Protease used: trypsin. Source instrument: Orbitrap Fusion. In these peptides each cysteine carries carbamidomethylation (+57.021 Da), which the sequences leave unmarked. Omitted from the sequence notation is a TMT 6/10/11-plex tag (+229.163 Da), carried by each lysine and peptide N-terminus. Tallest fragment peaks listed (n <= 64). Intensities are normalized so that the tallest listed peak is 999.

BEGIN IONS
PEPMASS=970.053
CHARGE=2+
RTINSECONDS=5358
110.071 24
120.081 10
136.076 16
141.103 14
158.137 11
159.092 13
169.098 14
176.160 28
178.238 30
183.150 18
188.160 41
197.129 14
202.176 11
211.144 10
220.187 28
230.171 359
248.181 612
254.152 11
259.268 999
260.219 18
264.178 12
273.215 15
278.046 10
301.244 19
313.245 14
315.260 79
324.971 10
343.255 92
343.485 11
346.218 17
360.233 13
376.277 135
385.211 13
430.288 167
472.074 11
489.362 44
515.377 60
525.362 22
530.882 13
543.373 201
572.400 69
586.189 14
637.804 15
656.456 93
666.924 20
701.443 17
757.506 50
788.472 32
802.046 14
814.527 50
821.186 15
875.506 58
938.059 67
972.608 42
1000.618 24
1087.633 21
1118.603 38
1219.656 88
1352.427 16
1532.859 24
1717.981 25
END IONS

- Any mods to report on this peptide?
  Yes. On the peptide: oxidation on M11.

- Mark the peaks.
  y1 at 376.28 | y2 at 489.36 | b1 at 343.26 | b2 at 430.29 | b3 at 543.37 | b4 at 656.46 | b5 at 757.51 | b6 at 814.53 | b8 at 1087.63 | y3-CH4SO at 572.40 | y4-CH4SO at 701.44 | y5-CH4SO at 788.47 | y6-CH4SO at 875.51 | y8-CH4SO at 1118.60 | y9-CH4SO at 1219.66 | y12-CH4SO at 1532.86 | b3-H2O at 525.36 | a1 at 315.26 | a3 at 515.38 | p-CH4SO^2 at 938.06 | Imm-W at 159.09 | whole tag at 230.17

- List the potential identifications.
  ISLITGWSSEM[+15.9949]LK (0.99)

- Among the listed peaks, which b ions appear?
  b1, b2, b3, b4, b5, b6 and b8.

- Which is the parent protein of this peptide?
  Uncharacterized HTH-type transcriptional regulator YkuM (ykuM, O34827), residues 122 to 134.